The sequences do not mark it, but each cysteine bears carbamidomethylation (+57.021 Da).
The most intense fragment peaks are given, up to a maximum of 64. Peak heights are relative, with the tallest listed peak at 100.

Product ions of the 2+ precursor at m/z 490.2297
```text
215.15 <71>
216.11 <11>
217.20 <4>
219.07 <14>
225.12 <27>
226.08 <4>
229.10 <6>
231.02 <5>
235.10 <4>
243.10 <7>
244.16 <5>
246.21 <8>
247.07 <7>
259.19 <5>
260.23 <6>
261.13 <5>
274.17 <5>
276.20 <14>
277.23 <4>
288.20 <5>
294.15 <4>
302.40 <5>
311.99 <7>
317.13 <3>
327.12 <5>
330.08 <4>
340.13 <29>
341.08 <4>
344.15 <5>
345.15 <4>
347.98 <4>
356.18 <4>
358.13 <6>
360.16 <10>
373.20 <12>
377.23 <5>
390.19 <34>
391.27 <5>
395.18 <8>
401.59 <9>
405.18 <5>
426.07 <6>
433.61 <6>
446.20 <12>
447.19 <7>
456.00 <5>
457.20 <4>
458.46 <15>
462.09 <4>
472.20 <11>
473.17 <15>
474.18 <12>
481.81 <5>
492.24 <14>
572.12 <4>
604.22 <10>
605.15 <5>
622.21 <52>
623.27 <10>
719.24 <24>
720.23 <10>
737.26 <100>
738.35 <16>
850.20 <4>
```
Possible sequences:
- ELDMTNTR 0.99
PTMs: none
Mass error: +0.8 ppm
Observed mass: 978.445 Da
Fragment assignments:
276.20  y2
390.19  y3
246.21  y4(2+)
622.21  y5
737.26  y6
243.10  b2
358.13  b3
259.19  y2-NH3
373.20  y3-NH3
473.17  y4-H2O
604.22  y5-H2O
719.24  y6-H2O
225.12  b2-H2O
340.13  b3-H2O
572.12  b5-H2O
215.15  a2
330.08  a3
391.27  y3 M+1
623.27  y5 M+1
720.23  y6-H2O M+1
738.35  y6 M+1

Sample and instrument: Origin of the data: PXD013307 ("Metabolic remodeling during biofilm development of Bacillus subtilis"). The sample was prepared from Bacillus subtilis subsp. subtilis NCIB 3610 = ATCC 6051 = DSM 10. The proteins had been digested by trypsin. Fragmentation type: HCD. Expect fragment mass errors of up to 0.5 m/z.